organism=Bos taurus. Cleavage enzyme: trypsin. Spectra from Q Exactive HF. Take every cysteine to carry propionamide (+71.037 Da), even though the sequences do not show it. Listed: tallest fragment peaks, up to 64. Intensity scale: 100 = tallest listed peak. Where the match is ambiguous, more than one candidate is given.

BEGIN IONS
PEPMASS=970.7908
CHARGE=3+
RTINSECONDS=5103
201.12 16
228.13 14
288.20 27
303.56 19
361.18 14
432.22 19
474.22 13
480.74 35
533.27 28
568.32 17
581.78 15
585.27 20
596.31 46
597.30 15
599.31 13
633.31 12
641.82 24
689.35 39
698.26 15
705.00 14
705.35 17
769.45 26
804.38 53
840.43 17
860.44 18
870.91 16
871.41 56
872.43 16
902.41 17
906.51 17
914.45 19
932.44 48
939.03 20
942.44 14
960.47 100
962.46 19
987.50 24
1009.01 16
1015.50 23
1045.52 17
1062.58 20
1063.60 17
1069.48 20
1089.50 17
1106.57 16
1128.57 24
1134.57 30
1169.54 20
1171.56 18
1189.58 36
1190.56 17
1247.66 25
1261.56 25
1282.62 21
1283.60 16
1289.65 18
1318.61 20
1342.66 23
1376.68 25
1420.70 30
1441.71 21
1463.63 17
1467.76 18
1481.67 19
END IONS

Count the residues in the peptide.
The peptide is 27 residues long.

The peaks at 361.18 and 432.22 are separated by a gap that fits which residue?
gap=71.04; residue=alanine (A); residue mass=71.04

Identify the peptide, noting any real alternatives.
M[Oxidation]HPALSAFPSNIFYEGSLQN[Deamidated]GVTAADR
Confidence: 0.90

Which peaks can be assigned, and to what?
y3+ at 361.18 | y4+ at 432.22 | y5+ at 533.27 | b11++ at 585.27 | b12-NH3++ at 633.31 | b12++ at 641.82 | y7+ at 689.35 | y8+ at 804.38 | b8+ at 871.41 | y9+ at 932.44 | y10+ at 1045.52 | b11+ at 1169.54 | y12-H2O+ at 1171.56 | y12+ at 1189.58 | b12+ at 1282.62 | y13+ at 1318.61 | y14+ at 1481.67

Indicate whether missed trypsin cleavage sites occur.
Zero.